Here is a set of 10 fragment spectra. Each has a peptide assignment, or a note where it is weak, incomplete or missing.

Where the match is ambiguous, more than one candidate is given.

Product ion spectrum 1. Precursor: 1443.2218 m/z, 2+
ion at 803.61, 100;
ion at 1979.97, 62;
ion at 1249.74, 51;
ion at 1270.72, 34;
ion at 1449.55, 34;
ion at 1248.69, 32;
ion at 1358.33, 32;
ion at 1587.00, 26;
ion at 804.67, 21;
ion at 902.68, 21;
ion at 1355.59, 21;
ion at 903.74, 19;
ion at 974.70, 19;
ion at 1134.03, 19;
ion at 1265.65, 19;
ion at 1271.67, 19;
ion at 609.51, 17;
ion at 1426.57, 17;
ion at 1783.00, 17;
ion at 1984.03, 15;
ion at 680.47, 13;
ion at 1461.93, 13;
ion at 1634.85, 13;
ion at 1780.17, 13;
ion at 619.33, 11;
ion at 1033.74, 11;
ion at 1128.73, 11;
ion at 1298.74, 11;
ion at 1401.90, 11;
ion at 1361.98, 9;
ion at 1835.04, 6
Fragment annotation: 619.33 y7, 803.61 y9 +PS, 902.68 y10 +V, 1033.74 y11 +M, 1248.69 y14 +GSA, 1634.85 y18, 1984.03 b20, 1128.73 y24-H2O²⁺, 1249.74 y26-H2O²⁺, 1835.04 b19-H2O, 804.67 y9 iso1
Match: GNPTIEADIILNDGTIGSAMVPSGASTGAR
ID confidence: 0.60
Alternative assignments: none of these 0.40

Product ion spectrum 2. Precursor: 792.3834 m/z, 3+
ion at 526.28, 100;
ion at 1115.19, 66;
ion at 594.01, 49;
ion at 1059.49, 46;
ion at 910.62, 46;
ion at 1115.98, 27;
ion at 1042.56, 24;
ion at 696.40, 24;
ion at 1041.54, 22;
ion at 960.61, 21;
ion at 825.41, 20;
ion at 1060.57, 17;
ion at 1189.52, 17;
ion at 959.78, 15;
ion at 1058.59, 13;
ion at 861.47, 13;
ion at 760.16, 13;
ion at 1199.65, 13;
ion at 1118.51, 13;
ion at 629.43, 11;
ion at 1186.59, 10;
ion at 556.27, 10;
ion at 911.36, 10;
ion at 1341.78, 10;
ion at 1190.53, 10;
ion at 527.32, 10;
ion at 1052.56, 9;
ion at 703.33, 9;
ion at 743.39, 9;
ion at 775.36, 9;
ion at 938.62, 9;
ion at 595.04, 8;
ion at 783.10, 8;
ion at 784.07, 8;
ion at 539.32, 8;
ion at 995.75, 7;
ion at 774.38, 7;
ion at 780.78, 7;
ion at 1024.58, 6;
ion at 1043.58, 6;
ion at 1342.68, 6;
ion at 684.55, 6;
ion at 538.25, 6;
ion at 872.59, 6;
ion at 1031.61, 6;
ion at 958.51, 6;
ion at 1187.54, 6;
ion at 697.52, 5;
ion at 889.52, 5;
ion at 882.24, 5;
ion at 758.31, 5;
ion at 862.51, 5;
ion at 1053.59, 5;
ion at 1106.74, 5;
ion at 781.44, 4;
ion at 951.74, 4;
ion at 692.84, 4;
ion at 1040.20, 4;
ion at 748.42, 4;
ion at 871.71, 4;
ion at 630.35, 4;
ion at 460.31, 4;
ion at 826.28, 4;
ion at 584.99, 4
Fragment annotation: 460.31 y4, 703.33 y6 +NE, 861.47 y8 +AS, 1186.59 y11 +PDL, 594.01 y11²⁺, 629.43 y12²⁺ +A, 760.16 y15²⁺ +GGF, 910.62 y18²⁺ +GDE, 959.78 y19²⁺ +V, 556.27 b6, 1118.51 b12, 1189.52 b13 +A, 958.51 b20²⁺, 1058.59 b22²⁺ +EA, 1115.19 b23²⁺ +I, 538.25 b6-H2O, 539.32 b6-NH3, 862.51 y8 iso1, 1187.54 y11 iso1, 1190.53 b13 iso1
Match: GLNTAVGDEGGFAPDLASNEEAIK
ID confidence: 0.90

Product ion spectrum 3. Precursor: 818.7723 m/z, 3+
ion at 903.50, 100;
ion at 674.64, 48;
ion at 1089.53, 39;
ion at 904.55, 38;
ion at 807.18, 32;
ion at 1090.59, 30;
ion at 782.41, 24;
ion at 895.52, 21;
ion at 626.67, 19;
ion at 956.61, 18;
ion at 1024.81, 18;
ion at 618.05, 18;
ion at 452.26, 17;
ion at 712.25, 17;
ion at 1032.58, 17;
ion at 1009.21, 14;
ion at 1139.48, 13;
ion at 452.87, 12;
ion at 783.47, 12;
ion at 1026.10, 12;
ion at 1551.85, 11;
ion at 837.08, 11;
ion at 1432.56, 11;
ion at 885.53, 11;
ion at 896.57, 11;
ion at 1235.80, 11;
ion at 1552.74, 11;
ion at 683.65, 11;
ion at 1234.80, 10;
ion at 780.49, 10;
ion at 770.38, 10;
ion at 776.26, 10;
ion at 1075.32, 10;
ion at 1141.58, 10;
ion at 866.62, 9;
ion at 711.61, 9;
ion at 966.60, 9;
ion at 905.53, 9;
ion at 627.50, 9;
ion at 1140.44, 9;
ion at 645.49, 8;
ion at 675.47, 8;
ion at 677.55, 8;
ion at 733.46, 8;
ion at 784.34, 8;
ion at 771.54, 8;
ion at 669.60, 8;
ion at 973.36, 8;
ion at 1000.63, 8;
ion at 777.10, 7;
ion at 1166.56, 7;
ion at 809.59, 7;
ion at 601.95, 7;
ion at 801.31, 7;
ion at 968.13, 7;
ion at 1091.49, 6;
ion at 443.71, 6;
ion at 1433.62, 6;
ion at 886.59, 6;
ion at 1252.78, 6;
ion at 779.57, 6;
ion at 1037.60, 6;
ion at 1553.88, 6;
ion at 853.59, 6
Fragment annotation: 903.50 y8, 452.26 y8²⁺, 1032.58 y9 +E, 1089.53 y10 +G, 601.95 y11²⁺ +I, 645.49 y12²⁺ +S, 780.49 y15²⁺ +AAQ, 837.08 y16²⁺ +I, 782.41 b9, 895.52 b10 +I, 966.60 b11 +A, 1037.60 b12 +A, 1252.78 b14 +QS, 683.65 b15²⁺ +I, 712.25 b16²⁺ +G, 1551.85 b17 +E, 853.59 b19²⁺ +PG, 968.13 b21²⁺ +TQ, 1024.81 b22²⁺ +L, 1075.32 b23²⁺ +T, 885.53 y8-H2O, 618.05 b14-H2O²⁺, 674.64 b15-H2O²⁺, 783.47 b9 iso1, 896.57 b10 iso1, 904.55 y8 iso1, 1090.59 y10 iso1, 1552.74 b17 iso1
Match: IGVGEAVGVIAAQSIGEPGTQLTMR
ID confidence: 0.90

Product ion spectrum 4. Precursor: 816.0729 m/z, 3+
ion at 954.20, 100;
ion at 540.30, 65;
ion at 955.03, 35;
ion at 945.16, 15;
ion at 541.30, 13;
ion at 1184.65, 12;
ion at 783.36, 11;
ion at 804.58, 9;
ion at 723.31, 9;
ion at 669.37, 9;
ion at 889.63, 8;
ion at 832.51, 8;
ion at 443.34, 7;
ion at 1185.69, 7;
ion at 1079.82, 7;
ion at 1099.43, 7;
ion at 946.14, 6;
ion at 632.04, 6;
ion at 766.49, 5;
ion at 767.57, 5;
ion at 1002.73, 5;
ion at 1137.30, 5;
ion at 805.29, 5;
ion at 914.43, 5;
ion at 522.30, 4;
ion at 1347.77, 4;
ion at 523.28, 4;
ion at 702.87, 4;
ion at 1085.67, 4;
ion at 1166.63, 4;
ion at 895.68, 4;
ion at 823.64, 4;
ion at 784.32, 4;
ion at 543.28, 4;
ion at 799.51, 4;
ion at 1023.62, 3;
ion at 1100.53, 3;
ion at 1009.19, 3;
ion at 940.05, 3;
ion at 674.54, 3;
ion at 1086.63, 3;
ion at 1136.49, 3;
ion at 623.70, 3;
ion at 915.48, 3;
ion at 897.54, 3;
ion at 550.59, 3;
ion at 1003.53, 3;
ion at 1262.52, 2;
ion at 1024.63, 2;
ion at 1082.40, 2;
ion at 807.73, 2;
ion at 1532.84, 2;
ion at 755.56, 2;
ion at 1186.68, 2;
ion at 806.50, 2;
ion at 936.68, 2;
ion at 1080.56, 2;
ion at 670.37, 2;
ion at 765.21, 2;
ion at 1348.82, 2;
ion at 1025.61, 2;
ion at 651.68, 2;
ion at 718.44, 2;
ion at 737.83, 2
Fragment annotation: 540.30 y5, 669.37 y6 +E, 783.36 y7 +N, 914.43 y8 +M, 1099.43 y10 +GQ, 1262.52 y11 +Y, 632.04 y11²⁺, 1009.19 y18²⁺, 543.28 b5, 1085.67 b10, 1184.65 b11 +V, 1347.77 b12 +Y, 674.54 b12²⁺, 702.87 b13²⁺ +G, 1532.84 b14 +Q, 832.51 b15²⁺ +M, 889.63 b16²⁺ +N, 954.20 b17²⁺ +E, 1002.73 b18²⁺ +P, 1136.49 b21²⁺ +PGN, 1166.63 b11-H2O, 945.16 b17-H2O²⁺, 541.30 y5 iso1, 670.37 y6 iso1, 784.32 y7 iso1, 915.48 y8 iso1, 1086.63 b10 iso1, 1100.53 y10 iso1, 1185.69 b11 iso1, 1348.82 b12 iso1
Match: ESNVLDKVSLVYGQMNEPPGNR
ID confidence: 0.99

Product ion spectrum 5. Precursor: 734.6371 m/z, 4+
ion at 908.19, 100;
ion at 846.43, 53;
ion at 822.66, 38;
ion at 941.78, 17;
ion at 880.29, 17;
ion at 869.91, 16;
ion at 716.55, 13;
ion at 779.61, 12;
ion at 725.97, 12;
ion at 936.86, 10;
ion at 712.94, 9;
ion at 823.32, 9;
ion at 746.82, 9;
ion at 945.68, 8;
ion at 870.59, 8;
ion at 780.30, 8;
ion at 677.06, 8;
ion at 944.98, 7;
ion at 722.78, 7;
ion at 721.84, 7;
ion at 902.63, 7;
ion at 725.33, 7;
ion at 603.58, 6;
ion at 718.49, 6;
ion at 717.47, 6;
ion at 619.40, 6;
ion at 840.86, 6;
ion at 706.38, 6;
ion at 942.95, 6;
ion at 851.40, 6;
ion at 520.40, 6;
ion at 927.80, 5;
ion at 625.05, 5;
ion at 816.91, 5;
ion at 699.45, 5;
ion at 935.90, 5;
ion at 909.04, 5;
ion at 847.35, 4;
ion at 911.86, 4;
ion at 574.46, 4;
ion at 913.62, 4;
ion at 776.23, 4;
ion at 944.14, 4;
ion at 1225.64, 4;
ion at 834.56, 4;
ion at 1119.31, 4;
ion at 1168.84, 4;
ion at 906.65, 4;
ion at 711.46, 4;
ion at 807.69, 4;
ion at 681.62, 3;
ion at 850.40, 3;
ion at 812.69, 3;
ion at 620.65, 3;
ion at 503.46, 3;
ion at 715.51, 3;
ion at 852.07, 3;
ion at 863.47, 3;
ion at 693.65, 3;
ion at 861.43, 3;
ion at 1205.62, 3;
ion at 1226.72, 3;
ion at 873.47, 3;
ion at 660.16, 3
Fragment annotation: 823.32 y14²⁺, 880.29 y16²⁺ +GG, 936.86 y17²⁺ +I, 712.94 y19³⁺ +TY, 746.82 y20³⁺ +T, 779.61 y21³⁺ +V, 846.43 y23³⁺ +AE, 869.91 y24³⁺ +A, 908.19 y25³⁺ +N, 941.78 y26³⁺ +T, 699.45 b7
Match: LTNAAEVTTYIGGEGHNLQEHSVILIR
ID confidence: 0.90

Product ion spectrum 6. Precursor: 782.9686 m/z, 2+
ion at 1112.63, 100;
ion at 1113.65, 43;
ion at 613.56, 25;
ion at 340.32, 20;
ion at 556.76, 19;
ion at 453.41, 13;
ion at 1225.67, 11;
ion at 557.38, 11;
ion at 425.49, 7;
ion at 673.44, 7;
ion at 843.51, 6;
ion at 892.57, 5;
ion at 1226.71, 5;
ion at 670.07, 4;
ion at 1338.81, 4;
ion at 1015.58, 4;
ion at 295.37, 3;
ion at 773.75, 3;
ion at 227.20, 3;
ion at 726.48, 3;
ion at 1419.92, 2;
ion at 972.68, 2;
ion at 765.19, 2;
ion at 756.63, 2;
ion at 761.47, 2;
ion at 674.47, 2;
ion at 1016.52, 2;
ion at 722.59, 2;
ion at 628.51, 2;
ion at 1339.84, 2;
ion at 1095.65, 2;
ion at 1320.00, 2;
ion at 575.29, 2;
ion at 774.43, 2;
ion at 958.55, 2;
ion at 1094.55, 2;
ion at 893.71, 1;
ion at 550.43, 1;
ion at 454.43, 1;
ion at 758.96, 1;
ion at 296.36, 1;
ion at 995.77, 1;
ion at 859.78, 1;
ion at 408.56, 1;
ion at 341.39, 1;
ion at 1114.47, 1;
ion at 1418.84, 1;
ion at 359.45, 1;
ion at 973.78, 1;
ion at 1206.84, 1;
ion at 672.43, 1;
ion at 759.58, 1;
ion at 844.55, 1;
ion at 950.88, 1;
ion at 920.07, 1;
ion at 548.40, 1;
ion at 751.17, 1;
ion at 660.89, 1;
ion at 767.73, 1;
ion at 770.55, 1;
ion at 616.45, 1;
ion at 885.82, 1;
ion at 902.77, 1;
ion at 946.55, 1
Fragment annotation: 673.44 y6, 843.51 y8 +GI, 1015.58 y10 +GD, 1112.63 y11 +P, 556.76 y11²⁺, 1225.67 y12 +L, 613.56 y12²⁺, 1338.81 y13 +I, 670.07 y13²⁺, 726.48 y14²⁺ +L, 227.20 b2 +IL, 340.32 b3 +I, 453.41 b4 +L, 892.57 b9, 761.47 b8-H2O, 425.49 a4, 454.43 b4 iso1, 674.47 y6 iso1, 844.55 y8 iso1, 893.71 b9 iso1, 1016.52 y10 iso1, 1113.65 y11 iso1, 1226.71 y12 iso1, 1339.84 y13 iso1
Match: ILILPGDGIGQEIVK
ID confidence: 0.99

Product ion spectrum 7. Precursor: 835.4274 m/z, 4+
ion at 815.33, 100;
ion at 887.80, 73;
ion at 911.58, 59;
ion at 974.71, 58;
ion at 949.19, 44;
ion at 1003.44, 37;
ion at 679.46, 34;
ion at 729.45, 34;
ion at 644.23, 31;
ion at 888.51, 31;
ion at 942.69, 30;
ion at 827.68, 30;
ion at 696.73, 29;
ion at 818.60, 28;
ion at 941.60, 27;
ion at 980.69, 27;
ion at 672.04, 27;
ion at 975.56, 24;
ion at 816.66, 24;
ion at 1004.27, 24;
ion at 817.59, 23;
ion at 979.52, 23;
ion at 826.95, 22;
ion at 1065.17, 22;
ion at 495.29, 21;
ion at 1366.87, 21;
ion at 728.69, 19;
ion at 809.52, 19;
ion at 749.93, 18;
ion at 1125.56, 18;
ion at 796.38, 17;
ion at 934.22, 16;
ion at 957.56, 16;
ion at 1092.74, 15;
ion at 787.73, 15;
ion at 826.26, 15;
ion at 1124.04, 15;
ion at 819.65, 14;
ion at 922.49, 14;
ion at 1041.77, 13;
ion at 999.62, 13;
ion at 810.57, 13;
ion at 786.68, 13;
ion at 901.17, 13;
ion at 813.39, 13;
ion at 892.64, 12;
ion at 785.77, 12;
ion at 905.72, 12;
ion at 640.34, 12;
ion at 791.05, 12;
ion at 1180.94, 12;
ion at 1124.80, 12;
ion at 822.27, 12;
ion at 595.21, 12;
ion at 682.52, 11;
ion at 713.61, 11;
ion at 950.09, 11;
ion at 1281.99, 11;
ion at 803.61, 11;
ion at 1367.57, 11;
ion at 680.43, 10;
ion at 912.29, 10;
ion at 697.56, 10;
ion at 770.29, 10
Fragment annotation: 495.29 y4, 679.46 y6 +AI, 979.52 y9 +SNV, 1092.74 y10 +I, 942.69 y17²⁺, 672.04 b14²⁺, 728.69 b15²⁺ +I, 901.17 b18²⁺ +DTE, 974.71 b19²⁺ +M[+15.9949], 1124.04 b22²⁺ +PMA, 1180.94 b23²⁺ +I, 887.80 b26³⁺ +SNV, 911.58 b27³⁺ +A, 949.19 b28³⁺ +I, 1003.44 b29³⁺ +Y, 680.43 y6 iso1
Match: HVKPNPNAGVTGGIIDTEM[+15.9949]PMAISNVAIYNAK
ID confidence: 0.80
Alternative assignments: HVKPNPNAGVTGGIIDTEMPM[+15.9949]AISNVAIYNAK 0.10
Localization is not certain.

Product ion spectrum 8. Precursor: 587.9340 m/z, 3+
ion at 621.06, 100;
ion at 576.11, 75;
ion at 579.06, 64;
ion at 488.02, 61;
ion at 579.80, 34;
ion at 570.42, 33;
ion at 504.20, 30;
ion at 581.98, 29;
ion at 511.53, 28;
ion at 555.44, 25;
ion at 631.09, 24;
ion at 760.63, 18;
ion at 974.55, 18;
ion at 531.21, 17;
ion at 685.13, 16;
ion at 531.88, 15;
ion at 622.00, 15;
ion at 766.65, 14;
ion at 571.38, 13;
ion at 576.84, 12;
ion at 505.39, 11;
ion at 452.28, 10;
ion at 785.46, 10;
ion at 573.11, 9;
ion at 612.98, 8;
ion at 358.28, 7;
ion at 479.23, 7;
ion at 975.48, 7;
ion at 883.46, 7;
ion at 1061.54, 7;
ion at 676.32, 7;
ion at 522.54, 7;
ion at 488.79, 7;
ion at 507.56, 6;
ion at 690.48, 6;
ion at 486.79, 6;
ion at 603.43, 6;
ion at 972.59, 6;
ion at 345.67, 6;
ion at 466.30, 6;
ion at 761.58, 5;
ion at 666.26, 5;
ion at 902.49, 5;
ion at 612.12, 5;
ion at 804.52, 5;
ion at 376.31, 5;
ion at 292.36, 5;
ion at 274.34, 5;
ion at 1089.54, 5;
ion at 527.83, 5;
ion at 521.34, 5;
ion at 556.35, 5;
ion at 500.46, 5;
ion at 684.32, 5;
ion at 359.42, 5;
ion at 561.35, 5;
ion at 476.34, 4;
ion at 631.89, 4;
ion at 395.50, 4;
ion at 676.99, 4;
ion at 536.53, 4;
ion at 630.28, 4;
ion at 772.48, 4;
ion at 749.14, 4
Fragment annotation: 488.02 y4, 603.43 y5 +D, 690.48 y6 +S, 804.52 y7 +N, 972.59 y9 +PA, 486.79 y9²⁺, 555.44 y10²⁺ +H, 621.06 y11²⁺ +M, 685.13 y12²⁺ +Q, 766.65 y13²⁺ +Y, 511.53 y13³⁺, 504.20 b4-H2O, 785.46 b14-H2O²⁺, 581.98 precursor-H2O³⁺, 505.39 b4-H2O iso1
Match: ETYQMHPANSDEAIR
ID confidence: 0.99

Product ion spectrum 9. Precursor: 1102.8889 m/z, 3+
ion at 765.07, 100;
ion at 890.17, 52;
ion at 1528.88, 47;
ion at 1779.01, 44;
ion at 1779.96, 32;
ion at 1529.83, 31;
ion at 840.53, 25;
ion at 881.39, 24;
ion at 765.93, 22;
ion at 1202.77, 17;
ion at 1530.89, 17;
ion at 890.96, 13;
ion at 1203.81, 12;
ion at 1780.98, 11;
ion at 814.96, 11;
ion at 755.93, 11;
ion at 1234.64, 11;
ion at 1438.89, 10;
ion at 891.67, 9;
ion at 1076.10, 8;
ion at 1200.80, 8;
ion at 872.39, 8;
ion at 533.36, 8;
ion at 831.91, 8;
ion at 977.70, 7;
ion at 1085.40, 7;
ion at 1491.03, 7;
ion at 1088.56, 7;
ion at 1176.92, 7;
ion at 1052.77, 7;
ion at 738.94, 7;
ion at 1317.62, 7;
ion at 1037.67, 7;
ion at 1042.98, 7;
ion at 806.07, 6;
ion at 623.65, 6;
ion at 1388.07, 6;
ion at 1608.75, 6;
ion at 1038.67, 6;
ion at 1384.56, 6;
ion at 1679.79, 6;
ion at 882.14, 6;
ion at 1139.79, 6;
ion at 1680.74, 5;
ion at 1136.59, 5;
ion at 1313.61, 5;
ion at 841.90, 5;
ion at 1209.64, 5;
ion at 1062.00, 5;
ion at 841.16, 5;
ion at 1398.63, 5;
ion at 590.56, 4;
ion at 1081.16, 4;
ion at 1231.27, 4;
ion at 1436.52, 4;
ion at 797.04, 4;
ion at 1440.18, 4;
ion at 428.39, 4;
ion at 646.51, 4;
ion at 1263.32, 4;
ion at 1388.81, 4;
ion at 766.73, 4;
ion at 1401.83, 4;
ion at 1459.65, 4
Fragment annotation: 533.36 y5, 646.51 y6 +I, 977.70 y9 +SPF, 1202.77 y11 +PQ, 1528.88 y14 +PND, 765.07 y14²⁺, 1037.67 y19²⁺, 428.39 b5, 1608.75 b16, 1679.79 b17 +A, 840.53 b17²⁺, 1779.01 b18 +V, 890.17 b18²⁺, 1388.07 b27²⁺, 881.39 b18-H2O²⁺ or b18-NH3²⁺, 1203.81 y11 iso1, 1529.83 y14 iso1, 1680.74 b17 iso1, 1779.96 b18 iso1
Match: AVDAALGNAHITVNM[+15.9949]NAVPNDPQSPFITSGIR
ID confidence: 0.90

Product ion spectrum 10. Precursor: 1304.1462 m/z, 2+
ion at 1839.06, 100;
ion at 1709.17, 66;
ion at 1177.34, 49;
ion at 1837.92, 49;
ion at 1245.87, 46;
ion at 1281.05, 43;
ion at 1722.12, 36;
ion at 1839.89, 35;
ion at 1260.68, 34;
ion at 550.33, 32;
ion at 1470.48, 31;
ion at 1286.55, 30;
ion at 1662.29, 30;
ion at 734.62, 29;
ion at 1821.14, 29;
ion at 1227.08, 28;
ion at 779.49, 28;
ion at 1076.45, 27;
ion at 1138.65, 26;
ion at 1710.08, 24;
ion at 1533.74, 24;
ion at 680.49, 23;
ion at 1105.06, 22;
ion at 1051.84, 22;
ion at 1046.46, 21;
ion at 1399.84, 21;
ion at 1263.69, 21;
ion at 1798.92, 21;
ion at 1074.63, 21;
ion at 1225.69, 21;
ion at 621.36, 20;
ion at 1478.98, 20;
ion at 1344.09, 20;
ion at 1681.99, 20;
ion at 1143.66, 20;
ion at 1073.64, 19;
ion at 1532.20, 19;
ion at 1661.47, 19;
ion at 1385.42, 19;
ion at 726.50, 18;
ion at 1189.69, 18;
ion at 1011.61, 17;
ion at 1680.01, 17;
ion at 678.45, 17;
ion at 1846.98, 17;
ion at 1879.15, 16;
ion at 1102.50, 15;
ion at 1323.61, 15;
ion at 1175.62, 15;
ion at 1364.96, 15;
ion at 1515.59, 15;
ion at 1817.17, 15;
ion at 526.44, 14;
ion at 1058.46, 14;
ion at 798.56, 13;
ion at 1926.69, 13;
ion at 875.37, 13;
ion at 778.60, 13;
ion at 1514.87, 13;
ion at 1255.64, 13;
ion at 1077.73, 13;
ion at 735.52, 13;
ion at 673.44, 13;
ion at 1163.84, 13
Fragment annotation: 678.45 y6, 1076.45 y10, 1175.62 y11 +V, 1680.01 y16, 1837.92 y18 +SA, 1260.68 y25²⁺, 1058.46 y10-H2O, 1514.87 b16-NH3, 1798.92 b19-H2O
Match: SIAQVGTISANSDTSVGDIIAEAMEK
ID confidence: 0.90

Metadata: Species listed for the study: Bathymodiolus thermophilus and Bathymodiolus azoricus. Sample details: material: gill tissue. Proteins were cut into peptides with trypsin. The fragment scans are low resolution (about ±0.5 m/z).